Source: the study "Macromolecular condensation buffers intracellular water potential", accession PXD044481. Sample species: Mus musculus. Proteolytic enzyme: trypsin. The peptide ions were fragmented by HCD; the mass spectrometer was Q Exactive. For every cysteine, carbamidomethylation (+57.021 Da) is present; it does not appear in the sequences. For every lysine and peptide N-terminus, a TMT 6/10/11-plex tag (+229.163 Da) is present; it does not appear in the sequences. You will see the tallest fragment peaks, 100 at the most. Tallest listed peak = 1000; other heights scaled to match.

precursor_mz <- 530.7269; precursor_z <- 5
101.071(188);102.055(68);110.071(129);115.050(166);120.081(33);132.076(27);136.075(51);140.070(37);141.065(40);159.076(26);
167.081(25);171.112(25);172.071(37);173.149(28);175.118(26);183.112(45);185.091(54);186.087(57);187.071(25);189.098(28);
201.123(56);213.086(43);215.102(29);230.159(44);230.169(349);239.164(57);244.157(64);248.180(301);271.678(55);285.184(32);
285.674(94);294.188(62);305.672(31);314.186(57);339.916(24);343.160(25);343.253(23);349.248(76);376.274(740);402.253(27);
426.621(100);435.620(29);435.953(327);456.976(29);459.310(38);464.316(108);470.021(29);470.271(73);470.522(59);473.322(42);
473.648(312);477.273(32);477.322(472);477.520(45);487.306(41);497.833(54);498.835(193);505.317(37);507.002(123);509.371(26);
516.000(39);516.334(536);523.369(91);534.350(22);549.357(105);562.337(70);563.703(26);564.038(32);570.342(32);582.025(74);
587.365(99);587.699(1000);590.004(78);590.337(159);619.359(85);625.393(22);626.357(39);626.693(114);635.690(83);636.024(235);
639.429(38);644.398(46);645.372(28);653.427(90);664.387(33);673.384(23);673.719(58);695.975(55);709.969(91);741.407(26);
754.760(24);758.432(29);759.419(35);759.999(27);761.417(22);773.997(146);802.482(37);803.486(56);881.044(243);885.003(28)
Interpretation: KTKPYIQVDIGGGQTK 99%
PTMs: only the fixed ones
Chemical formula: C109[13C]16H209N25[15N]4O32
Calculated mass: 2648.6037 Da
Error: -2.1 ppm
Bonds covered: 10 of 15
Species: Mus musculus
Observed mass: 2648.598 Da
Annotated peaks:
- immonium Q, 101.071
- internal GG, 115.050
- immonium Y, 136.075
- internal IG, 171.112
- internal GGG, 172.071
- internal GQ, 186.087
- internal VD, 215.102
- y2-H2O++, 230.159
- tag ion, 230.169
- y2++, 239.164
- y3-H2O++, 294.188
- internal QVD, 343.160
- b3+++, 349.248
- y1+, 376.274
- b5+++, 435.953
- y2-H2O+, 459.310
- b6+++, 473.648
- y2+, 477.322
- b7+++, 516.334
- b3++, 523.369
- b8+++, 549.357
- y3-H2O+, 587.365
- b9+++, 587.699
- b10+++, 625.393
- b11+++, 644.398
- y4-NH3+, 645.372
- b5++, 653.427
- b6++, 709.969
- y6-H2O+, 758.432
- y6-NH3+, 759.419
- b7++, 773.997
- b9++, 881.044